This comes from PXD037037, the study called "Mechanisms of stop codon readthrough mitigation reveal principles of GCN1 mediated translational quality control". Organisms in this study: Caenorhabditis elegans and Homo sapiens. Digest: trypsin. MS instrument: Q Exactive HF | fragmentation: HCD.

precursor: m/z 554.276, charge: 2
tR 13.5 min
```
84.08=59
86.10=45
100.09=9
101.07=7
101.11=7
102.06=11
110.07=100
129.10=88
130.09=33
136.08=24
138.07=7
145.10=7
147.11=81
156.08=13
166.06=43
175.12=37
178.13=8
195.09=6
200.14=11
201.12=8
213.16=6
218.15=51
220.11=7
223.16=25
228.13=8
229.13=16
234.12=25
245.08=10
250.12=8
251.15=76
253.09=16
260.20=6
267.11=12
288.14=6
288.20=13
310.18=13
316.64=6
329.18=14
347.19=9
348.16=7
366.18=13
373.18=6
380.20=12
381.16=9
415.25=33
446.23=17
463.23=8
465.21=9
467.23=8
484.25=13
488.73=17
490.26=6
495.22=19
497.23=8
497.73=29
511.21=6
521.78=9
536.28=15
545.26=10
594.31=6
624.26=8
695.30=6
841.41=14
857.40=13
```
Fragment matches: nothing assigned
ID: unknown
Neutral mass: 1106.537 Da